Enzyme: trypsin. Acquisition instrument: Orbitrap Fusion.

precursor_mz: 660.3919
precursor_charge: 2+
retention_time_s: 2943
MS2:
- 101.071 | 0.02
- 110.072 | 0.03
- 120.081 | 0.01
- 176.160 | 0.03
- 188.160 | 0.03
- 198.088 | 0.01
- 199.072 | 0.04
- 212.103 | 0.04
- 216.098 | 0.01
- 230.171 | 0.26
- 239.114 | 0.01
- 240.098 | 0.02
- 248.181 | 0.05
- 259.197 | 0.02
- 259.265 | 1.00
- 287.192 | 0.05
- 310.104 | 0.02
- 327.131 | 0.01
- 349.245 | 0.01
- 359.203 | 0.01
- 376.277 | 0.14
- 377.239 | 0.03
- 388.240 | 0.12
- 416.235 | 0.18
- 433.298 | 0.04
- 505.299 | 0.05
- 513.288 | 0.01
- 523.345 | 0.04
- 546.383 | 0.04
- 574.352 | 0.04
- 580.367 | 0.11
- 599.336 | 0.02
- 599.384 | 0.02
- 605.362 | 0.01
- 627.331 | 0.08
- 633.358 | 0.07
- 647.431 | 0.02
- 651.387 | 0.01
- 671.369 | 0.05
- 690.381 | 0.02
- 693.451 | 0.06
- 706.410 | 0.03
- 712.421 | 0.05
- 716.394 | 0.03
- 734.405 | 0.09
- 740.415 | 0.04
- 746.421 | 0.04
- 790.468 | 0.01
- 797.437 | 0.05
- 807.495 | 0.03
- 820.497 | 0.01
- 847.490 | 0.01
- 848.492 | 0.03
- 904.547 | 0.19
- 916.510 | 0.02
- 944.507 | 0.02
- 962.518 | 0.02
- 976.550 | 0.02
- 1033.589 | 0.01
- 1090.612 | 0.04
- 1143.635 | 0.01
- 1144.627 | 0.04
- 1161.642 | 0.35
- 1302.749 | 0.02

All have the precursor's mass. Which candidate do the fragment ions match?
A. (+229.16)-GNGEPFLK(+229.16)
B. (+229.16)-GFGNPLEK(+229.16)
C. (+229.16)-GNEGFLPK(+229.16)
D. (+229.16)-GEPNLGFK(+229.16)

The answer is D.

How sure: confident
Fragment annotation:
* 120.081 = imm(F)
* 230.171 = cleaved tag
* 259.197 = a1
* 287.192 = b1
* 376.277 = y1
* 388.240 = a2
* 416.235 = b2
* 513.288 = b3
* 523.345 = y2
* 580.367 = y3
* 599.336 = a4
* 627.331 = b4
* 651.387 = precursor-H2O++
* 693.451 = y4
* 712.421 = a5
* 740.415 = b5
* 790.468 = y5-NH3
* 797.437 = b6
* 807.495 = y5
* 904.547 = y6
* 916.510 = a7
* 944.507 = b7
* 1033.589 = y7